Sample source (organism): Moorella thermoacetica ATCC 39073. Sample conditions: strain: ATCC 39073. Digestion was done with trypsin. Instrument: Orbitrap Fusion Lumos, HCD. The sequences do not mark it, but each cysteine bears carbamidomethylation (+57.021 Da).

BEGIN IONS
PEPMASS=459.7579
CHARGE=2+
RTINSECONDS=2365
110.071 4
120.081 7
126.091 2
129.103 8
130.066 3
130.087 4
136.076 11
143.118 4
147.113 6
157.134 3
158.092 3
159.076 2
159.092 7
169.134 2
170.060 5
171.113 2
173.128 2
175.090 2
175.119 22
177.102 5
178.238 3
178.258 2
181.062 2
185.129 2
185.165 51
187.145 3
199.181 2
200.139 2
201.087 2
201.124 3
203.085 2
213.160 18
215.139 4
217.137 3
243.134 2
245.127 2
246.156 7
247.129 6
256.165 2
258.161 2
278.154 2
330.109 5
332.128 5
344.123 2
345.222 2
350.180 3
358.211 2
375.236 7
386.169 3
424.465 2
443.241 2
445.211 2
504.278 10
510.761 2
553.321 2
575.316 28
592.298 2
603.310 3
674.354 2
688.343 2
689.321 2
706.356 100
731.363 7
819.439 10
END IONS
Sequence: VIMAELSR, probability 99%
Calculated monoisotopic mass: 917.5004 Da
Ion assignments: {"y1-NH3": 158.092, "internal LS-CO": 173.128, "internal MA-CO": 175.090, "y1": 175.119, "a2": 185.165, "internal AE": 201.087, "internal LS": 201.124, "internal MA": 203.085, "b2": 213.160, "internal EL-CO": 215.139, "internal EL": 243.134, "y2-NH3": 245.127, "internal MAE": 332.128, "y3-NH3": 358.211, "y3": 375.236, "internal IMAE": 445.211, "y4": 504.278, "y5": 575.316, "y6-H2O": 688.343, "y6": 706.356, "y7": 819.439}